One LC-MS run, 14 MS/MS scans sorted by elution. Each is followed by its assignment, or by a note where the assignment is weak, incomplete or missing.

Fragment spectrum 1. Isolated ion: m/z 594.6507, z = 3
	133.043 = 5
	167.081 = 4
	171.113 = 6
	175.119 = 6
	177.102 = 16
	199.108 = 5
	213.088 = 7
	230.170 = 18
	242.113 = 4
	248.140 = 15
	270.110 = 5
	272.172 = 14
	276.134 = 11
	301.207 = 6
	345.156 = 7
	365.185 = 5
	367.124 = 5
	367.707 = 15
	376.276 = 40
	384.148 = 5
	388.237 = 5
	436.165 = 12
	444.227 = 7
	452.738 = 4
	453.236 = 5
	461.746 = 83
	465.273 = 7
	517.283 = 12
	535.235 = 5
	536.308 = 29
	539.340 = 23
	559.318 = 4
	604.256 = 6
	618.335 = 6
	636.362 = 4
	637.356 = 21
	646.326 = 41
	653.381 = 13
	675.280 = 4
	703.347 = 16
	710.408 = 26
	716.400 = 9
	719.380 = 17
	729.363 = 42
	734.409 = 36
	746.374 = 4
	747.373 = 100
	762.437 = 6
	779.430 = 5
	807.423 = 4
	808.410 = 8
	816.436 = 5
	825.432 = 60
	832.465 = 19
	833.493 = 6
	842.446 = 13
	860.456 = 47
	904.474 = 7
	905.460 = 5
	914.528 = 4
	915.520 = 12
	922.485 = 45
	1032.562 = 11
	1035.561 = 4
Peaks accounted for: 213.088: internal PN(deam); 230.170: tag ion; 270.110: internal PN(deam)G; 301.207: b1; 376.276: y1; 388.237: b2; 453.236: y6-NH3(2+); 461.746: y6(2+); 517.283: b3; 539.340: y2; 618.335: a4; 636.362: y3-NH3; 646.326: b4; 653.381: y3; 710.408: y4; 719.380: a5; 729.363: b5-H2O; 747.373: b5; 808.410: y5-NH3; 825.432: y5; 832.465: a6; 842.446: b6-H2O; 860.456: b6; 905.460: y6-NH3; 922.485: y6; 1035.561: y7
Plausible peptides: {"(tmt)-ASEETLPN(deam)GNYK(tmt)": "90%"}
PTMs: a TMT 6/10/11-plex tag on the N-terminus, deamidation on N8 and a TMT 6/10/11-plex tag on K12
Elemental formula: C72[13C]8H126N16[15N]2O27
Theoretical neutral mass: 1780.9249 Da
Taxon: Chlamydomonas reinhardtii

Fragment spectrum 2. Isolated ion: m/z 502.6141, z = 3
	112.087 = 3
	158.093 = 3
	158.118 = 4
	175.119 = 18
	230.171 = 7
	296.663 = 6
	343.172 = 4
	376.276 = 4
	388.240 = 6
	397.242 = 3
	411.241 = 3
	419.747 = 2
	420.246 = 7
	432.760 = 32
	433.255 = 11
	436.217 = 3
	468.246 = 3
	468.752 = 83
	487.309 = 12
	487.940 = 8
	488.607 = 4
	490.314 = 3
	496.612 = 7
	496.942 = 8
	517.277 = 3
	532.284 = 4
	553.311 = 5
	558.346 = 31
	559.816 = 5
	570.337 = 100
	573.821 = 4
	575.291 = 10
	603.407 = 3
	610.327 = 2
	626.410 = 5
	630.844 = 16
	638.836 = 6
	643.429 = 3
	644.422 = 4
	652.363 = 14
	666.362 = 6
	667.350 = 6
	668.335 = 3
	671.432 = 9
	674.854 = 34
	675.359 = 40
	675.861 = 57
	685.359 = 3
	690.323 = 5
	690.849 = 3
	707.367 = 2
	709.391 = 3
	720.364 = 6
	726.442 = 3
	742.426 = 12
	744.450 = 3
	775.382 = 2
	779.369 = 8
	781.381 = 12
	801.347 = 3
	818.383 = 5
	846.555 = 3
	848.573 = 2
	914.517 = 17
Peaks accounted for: 112.087: Imm-R-NH3; 158.093: y1-NH3; 175.119: y1; 230.171: tag ion; 343.172: y3-NH3; 388.240: b2; 487.309: b3; 496.612: prec-H2O(3+); 496.942: prec-NH3(3+); 553.311: y5-NH3; 558.346: b4; 570.337: y5; 610.327: y11(2+); 671.432: b5; 690.323: y6-NH3; 818.383: y7-NH3
Plausible peptides: {"(tmt)-GTVALQDPINAR plus a sodium ion in place of a proton (+21.982 Da), site not determined": "90%"}

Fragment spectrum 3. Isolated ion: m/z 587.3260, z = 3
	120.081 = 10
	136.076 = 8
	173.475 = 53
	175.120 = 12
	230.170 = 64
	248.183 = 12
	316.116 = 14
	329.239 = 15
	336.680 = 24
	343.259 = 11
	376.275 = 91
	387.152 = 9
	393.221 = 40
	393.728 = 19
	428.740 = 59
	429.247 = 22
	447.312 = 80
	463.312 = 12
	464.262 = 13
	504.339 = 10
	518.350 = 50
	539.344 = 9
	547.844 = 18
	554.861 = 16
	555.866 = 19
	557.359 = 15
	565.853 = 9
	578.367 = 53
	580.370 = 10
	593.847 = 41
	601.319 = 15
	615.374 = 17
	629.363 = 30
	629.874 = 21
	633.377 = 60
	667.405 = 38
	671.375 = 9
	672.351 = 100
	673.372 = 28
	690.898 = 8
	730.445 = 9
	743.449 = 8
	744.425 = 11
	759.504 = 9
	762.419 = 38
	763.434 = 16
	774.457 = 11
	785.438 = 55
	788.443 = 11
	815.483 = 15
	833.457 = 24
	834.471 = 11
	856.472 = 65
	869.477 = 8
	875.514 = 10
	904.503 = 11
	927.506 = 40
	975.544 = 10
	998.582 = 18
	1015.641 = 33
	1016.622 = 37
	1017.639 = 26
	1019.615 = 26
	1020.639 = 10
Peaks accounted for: 230.170: tag ion; 316.116: internal AED; 376.275: y1; 387.152: internal AAED; 447.312: y2; 518.350: y3; 601.319: b3; 633.377: y4; 672.351: b4; 762.419: y5; 785.438: b5; 833.457: y6; 856.472: b6; 927.506: b7
Plausible peptides: {"(tmt)-QN(deam)QALAAAEDAAK(tmt)": "75%", "(tmt)-Q(deam)NQALAAAEDAAK(tmt)": "10%", "(tmt)-QNQ(deam)ALAAAEDAAK(tmt)": "10%"}

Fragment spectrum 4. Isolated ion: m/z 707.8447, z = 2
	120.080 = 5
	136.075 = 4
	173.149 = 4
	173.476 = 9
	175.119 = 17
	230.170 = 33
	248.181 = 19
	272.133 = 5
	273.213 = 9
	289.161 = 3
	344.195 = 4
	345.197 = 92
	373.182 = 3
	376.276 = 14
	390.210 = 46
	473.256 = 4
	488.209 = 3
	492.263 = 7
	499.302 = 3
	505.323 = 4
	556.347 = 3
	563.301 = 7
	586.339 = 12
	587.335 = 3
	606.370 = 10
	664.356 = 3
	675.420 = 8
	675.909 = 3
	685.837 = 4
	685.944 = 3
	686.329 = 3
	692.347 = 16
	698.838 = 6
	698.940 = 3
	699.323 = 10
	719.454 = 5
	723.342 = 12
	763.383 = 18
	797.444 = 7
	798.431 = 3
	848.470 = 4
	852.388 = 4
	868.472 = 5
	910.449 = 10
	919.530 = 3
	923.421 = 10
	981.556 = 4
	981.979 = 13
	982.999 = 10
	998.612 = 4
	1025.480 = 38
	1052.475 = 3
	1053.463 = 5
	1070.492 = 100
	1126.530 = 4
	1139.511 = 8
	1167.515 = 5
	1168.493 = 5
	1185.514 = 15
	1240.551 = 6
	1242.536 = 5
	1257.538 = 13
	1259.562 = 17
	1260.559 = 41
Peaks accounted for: 120.080: Imm-F; 175.119: y1; 230.170: tag ion; 272.133: y2-NH3; 289.161: y2; 345.197: b1; 373.182: y3-NH3; 390.210: y3; 488.209: y4-NH3; 492.263: b2; 563.301: b3; 692.347: b4; 698.838: prec-H2O(2+); 699.323: prec-NH3(2+); 723.342: y6; 763.383: b5; 852.388: y7; 910.449: b6; 923.421: y8; 1025.480: b7; 1052.475: y9-H2O; 1053.463: y9-NH3; 1070.492: y9; 1126.530: b8
Plausible peptides: {"(tmt)-N(deam)FAEAFDTNR": "99%"}
PTMs: a TMT 6/10/11-plex tag on the N-terminus and deamidation on N1
Elemental formula: C59[13C]4H92N15[15N]O21
Theoretical neutral mass: 1413.6727 Da
Taxon: Chlamydomonas reinhardtii

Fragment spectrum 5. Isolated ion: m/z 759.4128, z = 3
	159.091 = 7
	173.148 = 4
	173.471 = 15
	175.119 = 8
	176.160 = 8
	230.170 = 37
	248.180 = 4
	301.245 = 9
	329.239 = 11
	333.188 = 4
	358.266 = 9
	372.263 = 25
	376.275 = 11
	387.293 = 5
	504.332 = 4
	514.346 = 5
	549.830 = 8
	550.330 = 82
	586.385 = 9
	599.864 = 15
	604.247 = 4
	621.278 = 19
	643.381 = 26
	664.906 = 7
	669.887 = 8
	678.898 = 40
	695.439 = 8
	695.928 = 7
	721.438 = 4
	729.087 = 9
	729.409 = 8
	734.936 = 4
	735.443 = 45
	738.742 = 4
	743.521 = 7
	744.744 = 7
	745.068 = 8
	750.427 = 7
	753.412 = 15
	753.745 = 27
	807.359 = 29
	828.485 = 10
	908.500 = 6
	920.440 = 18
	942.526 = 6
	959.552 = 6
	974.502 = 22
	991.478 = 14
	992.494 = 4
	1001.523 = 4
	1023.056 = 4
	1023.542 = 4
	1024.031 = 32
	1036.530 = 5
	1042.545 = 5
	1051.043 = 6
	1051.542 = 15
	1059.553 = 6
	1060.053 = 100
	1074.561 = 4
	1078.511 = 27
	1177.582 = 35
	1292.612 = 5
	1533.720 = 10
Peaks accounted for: none made
Plausible peptides: unassigned

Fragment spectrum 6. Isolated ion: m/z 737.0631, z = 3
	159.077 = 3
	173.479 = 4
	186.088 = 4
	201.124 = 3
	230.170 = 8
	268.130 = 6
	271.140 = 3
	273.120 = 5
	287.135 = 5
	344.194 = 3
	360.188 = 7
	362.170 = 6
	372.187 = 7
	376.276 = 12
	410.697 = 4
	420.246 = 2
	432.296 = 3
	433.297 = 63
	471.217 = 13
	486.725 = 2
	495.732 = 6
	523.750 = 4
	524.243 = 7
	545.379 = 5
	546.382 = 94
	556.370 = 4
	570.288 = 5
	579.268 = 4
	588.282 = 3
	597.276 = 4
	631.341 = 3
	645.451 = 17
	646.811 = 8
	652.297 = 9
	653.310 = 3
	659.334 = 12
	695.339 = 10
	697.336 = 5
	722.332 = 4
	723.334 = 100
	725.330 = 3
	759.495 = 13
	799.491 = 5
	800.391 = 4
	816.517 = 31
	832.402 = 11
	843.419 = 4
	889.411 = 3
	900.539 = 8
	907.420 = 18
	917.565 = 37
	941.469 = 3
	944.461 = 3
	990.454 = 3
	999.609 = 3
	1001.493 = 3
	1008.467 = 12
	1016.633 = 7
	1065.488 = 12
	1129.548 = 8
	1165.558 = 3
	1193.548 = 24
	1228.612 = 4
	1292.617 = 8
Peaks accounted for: 159.077: internal TG; 186.088: internal GQ; 201.124: internal VT; 230.170: tag ion; 271.140: internal GNV; 273.120: internal TGN; 287.135: internal TGQ; 372.187: internal VTGN; 376.276: y1; 420.246: a1; 433.297: y2; 471.217: internal PSTGQ; 546.382: y3; 570.288: internal PSTGQV; 645.451: y4; 652.297: b3; 659.334: b4-CH4SO; 695.339: a4; 723.334: b4; 759.495: y5; 799.491: y6-NH3; 816.517: y6; 843.419: b6-CH4SO; 889.411: b6-H2O; 900.539: y7-NH3; 907.420: b6; 917.565: y7; 990.454: b7-H2O; 999.609: y8-NH3; 1001.493: b8-CH4SO; 1008.467: b7; 1016.633: y8; 1065.488: b8; 1129.548: b9-CH4SO; 1165.558: a9; 1193.548: b9; 1228.612: b10-CH4SO; 1292.617: b10
Plausible peptides: {"(tmt)-W(diox)M(ox)GAPSTGQVTGNVLGK(tmt)": "90%"}
PTMs: a TMT 6/10/11-plex tag on the N-terminus, dioxidation on W1, oxidation on M2 and a TMT 6/10/11-plex tag on K17
Elemental formula: C90[13C]8H159N23[15N]2O30S
Theoretical neutral mass: 2208.1614 Da
Taxon: Chlamydomonas reinhardtii

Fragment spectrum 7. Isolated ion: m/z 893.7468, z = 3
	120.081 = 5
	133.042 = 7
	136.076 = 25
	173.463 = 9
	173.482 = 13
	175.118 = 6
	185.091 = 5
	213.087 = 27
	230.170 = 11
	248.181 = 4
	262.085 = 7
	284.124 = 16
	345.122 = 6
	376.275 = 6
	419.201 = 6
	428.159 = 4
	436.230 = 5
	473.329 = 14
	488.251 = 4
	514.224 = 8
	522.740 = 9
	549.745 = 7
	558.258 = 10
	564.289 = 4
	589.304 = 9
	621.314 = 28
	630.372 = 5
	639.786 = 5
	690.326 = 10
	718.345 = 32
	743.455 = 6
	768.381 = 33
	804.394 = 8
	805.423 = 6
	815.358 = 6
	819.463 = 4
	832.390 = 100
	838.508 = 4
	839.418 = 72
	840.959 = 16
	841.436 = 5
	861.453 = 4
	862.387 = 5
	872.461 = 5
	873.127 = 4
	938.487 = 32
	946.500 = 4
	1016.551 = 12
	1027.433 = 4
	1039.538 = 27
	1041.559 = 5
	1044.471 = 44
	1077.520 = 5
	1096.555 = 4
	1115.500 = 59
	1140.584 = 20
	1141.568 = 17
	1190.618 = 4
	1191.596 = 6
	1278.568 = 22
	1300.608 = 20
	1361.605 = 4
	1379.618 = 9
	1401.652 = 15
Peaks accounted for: 120.081: Imm-F; 133.042: Imm-C(cam); 136.076: Imm-Y; 175.118: y1; 185.091: internal PD-CO; 213.087: internal PD; 230.170: tag ion; 262.085: internal TC(cam); 284.124: internal PDA; 419.201: y3-NH3; 436.230: y3; 488.251: b2; 564.289: y4; 589.304: b3; 621.314: y5; 718.345: b4; 768.381: y6; 804.394: a5; 815.358: b5-NH3; 832.390: b5; 839.418: y7; 938.487: y8; 1027.433: b7-NH3; 1039.538: y9; 1044.471: b7; 1115.500: b8; 1140.584: y10; 1278.568: b9; 1300.608: y11; 1361.605: b10-H2O; 1379.618: b10; 1401.652: y12
Plausible peptides: {"(tmt)-EETENPDAYTC(cam)TTVAFGQNFR": "99%"}
PTMs: a TMT 6/10/11-plex tag on the N-terminus and carbamidomethylation on C11
Elemental formula: C112[13C]4H172N29[15N]O41S
Theoretical neutral mass: 2678.2122 Da
Taxon: Chlamydomonas reinhardtii
Cleavage: one end was not made by the enzyme

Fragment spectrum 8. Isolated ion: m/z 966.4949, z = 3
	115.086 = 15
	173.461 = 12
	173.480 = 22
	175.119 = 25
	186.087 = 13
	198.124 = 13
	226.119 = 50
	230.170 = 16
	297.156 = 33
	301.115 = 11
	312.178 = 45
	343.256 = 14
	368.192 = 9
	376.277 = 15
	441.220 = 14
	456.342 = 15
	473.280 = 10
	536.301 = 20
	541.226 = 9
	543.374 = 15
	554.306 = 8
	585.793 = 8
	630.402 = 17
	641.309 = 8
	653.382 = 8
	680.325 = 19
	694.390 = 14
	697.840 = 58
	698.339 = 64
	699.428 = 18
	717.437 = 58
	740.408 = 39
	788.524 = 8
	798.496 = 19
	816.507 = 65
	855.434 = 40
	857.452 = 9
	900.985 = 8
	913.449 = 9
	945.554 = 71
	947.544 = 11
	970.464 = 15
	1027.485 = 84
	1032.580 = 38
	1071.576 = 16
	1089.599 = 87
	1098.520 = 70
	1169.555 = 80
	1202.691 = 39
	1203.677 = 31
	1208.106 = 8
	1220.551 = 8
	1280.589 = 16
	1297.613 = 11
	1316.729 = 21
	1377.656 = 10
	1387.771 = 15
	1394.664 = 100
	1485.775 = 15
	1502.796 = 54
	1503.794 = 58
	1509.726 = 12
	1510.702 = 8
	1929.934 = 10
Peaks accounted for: 175.119: y1; 186.087: internal NA; 198.124: internal PQ-CO; 226.119: internal PQ; 230.170: tag ion; 297.156: internal PQA; 301.115: internal NAD; 312.178: y2; 343.256: b1; 368.192: internal PQAA; 441.220: y3; 456.342: b2; 536.301: y4-H2O; 543.374: b3; 554.306: y4; 630.402: b4; 653.382: y5; 697.840: y13(2+); 698.339: y13(2+) iso1; 699.428: b5-H2O; 717.437: b5; 740.408: y6; 798.496: b6-H2O; 816.507: b6; 855.434: y7; 945.554: b7; 970.464: y8; 1027.485: y9; 1032.580: b8; 1089.599: b9; 1098.520: y10; 1169.555: y11; 1202.691: b10; 1280.589: y12-NH3; 1297.613: y12; 1316.729: b11; 1377.656: y13-NH3; 1387.771: b12; 1394.664: y13; 1485.775: b13-NH3; 1502.796: b13; 1503.794: b13 iso1
Plausible peptides: {"(tmt)-LLSSSVESGLNADPQAAGDDSVLEHR isolated at M+1": "90%"}
PTMs: a TMT 6/10/11-plex tag on the N-terminus
Elemental formula: C118[13C]4H199N34[15N]O46
Theoretical neutral mass: 2895.4413 Da
Taxon: Chlamydomonas reinhardtii

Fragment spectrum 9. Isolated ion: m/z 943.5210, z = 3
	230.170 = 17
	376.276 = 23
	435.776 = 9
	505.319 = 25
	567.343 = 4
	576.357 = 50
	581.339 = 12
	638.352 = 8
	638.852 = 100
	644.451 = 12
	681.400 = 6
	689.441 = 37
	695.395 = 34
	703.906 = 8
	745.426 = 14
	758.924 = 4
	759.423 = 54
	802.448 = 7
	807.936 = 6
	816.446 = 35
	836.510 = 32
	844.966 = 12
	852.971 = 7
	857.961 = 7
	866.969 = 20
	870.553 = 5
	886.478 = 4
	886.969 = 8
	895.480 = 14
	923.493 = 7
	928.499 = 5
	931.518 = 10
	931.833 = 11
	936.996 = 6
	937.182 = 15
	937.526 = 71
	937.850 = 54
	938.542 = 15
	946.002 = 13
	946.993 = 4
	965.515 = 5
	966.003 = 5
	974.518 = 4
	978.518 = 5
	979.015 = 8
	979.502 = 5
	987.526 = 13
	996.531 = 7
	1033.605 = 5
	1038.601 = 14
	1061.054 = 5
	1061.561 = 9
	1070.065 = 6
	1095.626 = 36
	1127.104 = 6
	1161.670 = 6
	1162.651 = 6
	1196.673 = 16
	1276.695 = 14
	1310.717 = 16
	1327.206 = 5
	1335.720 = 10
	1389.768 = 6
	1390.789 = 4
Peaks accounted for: 230.170: tag ion; 376.276: y1; 435.776: b4(2+); 505.319: y2; 576.357: y3; 581.339: b6(2+); 638.852: b7(2+); 644.451: b2; 689.441: y4; 695.395: b8(2+); 759.423: b9(2+); 807.936: b10-NH3(2+); 816.446: b10(2+); 836.510: y5; 857.961: b11-H2O(2+); 866.969: b11(2+); 870.553: b4; 886.478: b12-H2O(2+); 886.969: b12-NH3(2+); 895.480: b12(2+); 936.996: b13-H2O(2+); 937.182: prec-H2O(3+); 946.002: b13(2+); 979.502: y15(2+); 987.526: b14-H2O(2+); 996.531: b14(2+); 1033.605: b5; 1038.601: y7; 1061.054: b15-H2O(2+); 1061.561: b15-H2O(2+) iso1; 1070.065: b15(2+); 1095.626: y8; 1161.670: b6; 1196.673: y9; 1276.695: b7; 1310.717: y10; 1389.768: b8
Plausible peptides: {"(tmt)-GK(tmt)PEYQDLQNTGTTFLAEK(tmt) isolated at M+1": "99%"}
PTMs: a TMT 6/10/11-plex tag on the N-terminus, a TMT 6/10/11-plex tag on K2 and a TMT 6/10/11-plex tag on K19
Elemental formula: C118[13C]12H206N27[15N]3O39
Theoretical neutral mass: 2826.5372 Da
Taxon: Chlamydomonas reinhardtii

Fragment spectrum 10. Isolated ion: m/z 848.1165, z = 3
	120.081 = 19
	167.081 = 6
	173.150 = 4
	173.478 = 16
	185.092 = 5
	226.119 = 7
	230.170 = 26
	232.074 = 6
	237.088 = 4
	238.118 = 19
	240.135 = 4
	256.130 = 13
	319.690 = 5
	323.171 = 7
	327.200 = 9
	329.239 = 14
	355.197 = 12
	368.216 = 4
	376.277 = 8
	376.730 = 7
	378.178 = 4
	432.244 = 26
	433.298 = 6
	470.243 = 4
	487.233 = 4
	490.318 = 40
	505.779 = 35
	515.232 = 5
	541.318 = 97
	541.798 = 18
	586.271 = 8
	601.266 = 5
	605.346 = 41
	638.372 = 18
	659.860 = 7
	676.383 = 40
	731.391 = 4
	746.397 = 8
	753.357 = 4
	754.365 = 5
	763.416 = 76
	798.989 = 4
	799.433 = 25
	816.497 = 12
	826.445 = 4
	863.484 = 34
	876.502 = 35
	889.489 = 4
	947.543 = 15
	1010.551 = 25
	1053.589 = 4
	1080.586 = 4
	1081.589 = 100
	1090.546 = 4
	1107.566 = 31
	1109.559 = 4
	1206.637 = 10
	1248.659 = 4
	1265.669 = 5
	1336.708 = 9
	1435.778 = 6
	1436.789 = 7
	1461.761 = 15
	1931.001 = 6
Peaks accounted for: 120.081: Imm-F; 167.081: internal PS-H2O; 185.092: internal PS; 226.119: internal PQ; 230.170: tag ion; 232.074: internal C(cam)A; 238.118: internal APS-H2O; 256.130: internal APS; 323.171: internal PPQ; 329.239: b1; 355.197: internal PSAV; 376.277: y1; 433.298: y2; 470.243: internal PPQF; 515.232: internal PSAVC(cam); 541.318: b3; 605.346: y3; 638.372: b4; 676.383: y4; 763.416: y5; 863.484: b6; 876.502: y6; 947.543: y7; 1010.551: b7; 1053.589: a8; 1081.589: b8; 1090.546: y8-NH3; 1107.566: y8; 1206.637: y9; 1248.659: b10-NH3; 1265.669: b10; 1336.708: b11; 1435.778: b12; 1436.789: b12 iso1; 1461.761: y12
Plausible peptides: {"(tmt)-VPDPPQFAPSAVC(cam)AISAD(cam)GK(tmt)": "40%"}

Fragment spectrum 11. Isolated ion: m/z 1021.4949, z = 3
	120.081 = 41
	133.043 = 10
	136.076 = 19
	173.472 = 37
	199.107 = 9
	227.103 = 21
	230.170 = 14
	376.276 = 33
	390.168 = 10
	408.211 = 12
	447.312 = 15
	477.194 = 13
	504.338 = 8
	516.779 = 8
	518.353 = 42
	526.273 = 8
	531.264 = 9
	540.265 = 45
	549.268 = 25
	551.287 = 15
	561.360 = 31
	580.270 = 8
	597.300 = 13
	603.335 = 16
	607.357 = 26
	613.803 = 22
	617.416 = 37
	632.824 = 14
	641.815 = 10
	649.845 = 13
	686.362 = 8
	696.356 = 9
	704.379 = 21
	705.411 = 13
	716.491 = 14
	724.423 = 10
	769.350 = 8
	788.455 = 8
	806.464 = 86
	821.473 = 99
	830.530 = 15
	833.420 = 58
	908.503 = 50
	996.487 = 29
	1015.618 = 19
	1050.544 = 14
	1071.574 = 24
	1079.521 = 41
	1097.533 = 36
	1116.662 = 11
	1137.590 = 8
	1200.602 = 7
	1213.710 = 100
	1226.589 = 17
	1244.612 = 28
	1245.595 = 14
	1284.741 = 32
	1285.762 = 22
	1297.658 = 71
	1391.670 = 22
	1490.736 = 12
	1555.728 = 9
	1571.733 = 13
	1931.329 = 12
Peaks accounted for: 120.081: Imm-F; 133.043: Imm-C(cam); 136.076: Imm-Y; 199.107: internal PE-CO; 227.103: internal PE; 230.170: tag ion; 376.276: y1; 390.168: internal PEY; 504.338: y2; 561.360: y3; 603.335: b4; 686.362: b5-H2O; 704.379: b5; 724.423: y4; 821.473: y5; 833.420: b6; 908.503: y6; 996.487: b7; 1071.574: y7; 1079.521: b8-H2O; 1097.533: b8; 1200.602: y8; 1226.589: b9-H2O; 1244.612: b9; 1297.658: y9; 1391.670: b10; 1490.736: b11; 1571.733: y12
Plausible peptides: {"(tmt)-SNTATEYTFFVGGC(cam)PEYSPYGQK(tmt) isolated at M+1": "99%"}
PTMs: a TMT 6/10/11-plex tag on the N-terminus, carbamidomethylation on C14 and a TMT 6/10/11-plex tag on K23
Elemental formula: C133[13C]8H203N29[15N]2O43S
Theoretical neutral mass: 3060.4581 Da
Taxon: Chlamydomonas reinhardtii

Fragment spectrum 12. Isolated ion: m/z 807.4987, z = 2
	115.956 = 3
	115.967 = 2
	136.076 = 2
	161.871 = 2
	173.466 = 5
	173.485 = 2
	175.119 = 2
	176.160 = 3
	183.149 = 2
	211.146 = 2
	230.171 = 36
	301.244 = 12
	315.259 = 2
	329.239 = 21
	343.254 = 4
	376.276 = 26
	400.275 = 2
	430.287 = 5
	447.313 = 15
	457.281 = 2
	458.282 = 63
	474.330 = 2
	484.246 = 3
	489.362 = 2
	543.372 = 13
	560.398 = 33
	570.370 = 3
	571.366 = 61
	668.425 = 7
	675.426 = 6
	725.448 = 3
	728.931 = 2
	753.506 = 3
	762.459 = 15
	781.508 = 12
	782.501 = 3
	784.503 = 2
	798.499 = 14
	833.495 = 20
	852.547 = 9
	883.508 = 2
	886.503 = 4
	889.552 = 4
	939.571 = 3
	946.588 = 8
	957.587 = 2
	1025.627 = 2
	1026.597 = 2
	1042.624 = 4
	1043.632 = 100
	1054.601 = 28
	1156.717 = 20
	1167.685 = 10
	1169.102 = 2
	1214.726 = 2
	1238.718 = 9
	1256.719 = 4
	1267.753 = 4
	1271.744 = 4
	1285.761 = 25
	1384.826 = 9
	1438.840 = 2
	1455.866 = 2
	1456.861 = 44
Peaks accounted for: 183.149: internal LP-CO; 211.146: internal LP; 230.171: tag ion; 301.244: a1; 329.239: b1; 376.276: y1; 430.287: a2; 447.313: y2; 458.282: b2; 543.372: a3; 560.398: y3; 571.366: b3; 668.425: b4; 675.426: y4; 753.506: a5; 762.459: y5; 781.508: b5; 798.499: prec-H2O(2+); 833.495: y6; 852.547: b6; 939.571: b7; 946.588: y7; 1025.627: y8-H2O; 1026.597: y8-NH3; 1043.632: y8; 1054.601: b8; 1156.717: y9; 1167.685: b9; 1238.718: b10; 1267.753: y10-H2O; 1285.761: y10
Plausible peptides: {"(tmt)-VQ(deam)LPIASDLAK(tmt)": "99%"}
PTMs: a TMT 6/10/11-plex tag on the N-terminus, deamidation on Q2 and a TMT 6/10/11-plex tag on K11
Elemental formula: C68[13C]8H130N14[15N]2O21
Theoretical neutral mass: 1612.9806 Da
Taxon: Chlamydomonas reinhardtii

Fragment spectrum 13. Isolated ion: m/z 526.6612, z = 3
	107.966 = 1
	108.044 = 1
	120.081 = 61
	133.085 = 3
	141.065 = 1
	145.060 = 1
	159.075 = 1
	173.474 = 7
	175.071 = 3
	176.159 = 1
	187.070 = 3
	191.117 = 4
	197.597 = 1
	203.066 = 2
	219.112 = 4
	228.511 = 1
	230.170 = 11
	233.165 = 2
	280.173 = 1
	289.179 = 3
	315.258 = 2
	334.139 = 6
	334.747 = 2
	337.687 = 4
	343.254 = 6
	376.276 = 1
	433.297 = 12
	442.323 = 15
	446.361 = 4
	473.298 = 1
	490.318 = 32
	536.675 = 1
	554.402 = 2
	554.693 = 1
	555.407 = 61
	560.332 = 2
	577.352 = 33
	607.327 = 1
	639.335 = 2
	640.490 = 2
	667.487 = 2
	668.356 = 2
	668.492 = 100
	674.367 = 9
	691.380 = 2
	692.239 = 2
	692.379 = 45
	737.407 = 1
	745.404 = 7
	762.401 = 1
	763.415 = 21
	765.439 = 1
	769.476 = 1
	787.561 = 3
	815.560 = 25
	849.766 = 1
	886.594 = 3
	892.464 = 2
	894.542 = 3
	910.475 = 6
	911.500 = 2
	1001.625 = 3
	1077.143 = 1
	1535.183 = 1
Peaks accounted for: none made
Plausible peptides: unassigned

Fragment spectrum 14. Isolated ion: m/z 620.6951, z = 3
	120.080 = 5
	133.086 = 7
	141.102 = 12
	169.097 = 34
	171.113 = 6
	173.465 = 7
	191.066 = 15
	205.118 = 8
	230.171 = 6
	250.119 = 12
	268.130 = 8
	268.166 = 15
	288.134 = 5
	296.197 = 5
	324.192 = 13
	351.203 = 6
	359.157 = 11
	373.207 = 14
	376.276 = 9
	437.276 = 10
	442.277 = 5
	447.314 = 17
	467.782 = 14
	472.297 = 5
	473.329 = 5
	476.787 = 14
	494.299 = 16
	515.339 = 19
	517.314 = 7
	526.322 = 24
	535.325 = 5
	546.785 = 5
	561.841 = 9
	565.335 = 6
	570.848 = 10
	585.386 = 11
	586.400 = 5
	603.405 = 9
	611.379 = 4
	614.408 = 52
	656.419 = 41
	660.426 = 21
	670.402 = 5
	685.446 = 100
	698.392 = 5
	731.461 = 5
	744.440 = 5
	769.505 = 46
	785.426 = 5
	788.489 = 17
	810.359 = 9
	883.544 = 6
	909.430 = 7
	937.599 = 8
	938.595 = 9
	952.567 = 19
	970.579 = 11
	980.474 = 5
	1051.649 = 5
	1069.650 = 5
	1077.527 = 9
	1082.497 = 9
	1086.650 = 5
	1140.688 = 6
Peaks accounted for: 120.080: Imm-F; 205.118: y2; 230.171: tag ion; 268.166: internal VAP; 373.207: y4; 515.339: b3; 614.408: b4; 685.446: b5; 883.544: b7; 952.567: b8-H2O; 970.579: b8; 1051.649: b9-H2O; 1069.650: b9; 1140.688: b10
Plausible peptides: {"(tmt)-ATLVAPTSVAFSLPAVS": "99%"}
PTMs: a TMT 6/10/11-plex tag on the N-terminus
Elemental formula: C83[13C]4H143N18[15N]O25
Theoretical neutral mass: 1859.0607 Da
Cleavage: one end was not made by the enzyme

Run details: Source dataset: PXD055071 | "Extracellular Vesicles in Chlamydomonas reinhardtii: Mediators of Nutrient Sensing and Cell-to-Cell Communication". The sample analysed here came from Chlamydomonas reinhardtii. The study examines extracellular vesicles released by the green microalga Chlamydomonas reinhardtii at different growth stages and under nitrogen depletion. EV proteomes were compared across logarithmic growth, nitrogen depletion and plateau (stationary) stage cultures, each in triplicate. The protein sample was treated with trypsin for digestion. Instrument: Orbitrap Fusion; fragmentation: HCD.